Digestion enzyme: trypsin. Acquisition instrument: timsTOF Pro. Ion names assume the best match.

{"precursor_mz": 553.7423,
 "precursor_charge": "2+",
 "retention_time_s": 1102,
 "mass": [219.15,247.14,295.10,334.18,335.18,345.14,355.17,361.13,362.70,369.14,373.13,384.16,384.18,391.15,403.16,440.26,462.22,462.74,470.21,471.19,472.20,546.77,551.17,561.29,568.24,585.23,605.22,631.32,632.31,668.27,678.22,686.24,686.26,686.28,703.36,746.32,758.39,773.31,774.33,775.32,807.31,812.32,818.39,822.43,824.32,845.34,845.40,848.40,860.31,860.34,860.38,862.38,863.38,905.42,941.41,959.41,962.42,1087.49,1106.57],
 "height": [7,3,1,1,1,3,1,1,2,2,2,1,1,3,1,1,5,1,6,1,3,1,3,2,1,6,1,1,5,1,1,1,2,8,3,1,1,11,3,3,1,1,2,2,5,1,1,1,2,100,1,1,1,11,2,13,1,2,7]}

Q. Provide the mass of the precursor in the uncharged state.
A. Taking the proton mass 1.00728 off the m/z and then multiplying by 2 gives 1105.470 Da.

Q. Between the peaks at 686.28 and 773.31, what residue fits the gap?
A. Taking the difference yields 87.03, in agreement with serine (S), residue mass 87.03.

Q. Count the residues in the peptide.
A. 9 amino acid residues.

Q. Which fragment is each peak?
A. y3 at 470.21; y4 at 585.23; y5 at 686.28; y6 at 773.31; y7 at 860.34; y8 at 959.41; b3 at 334.18; y5-18 at 668.27; a2 at 219.15; int SSTD at 391.15

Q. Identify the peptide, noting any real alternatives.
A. FVSSTDC(+57.02)YK, probability 99%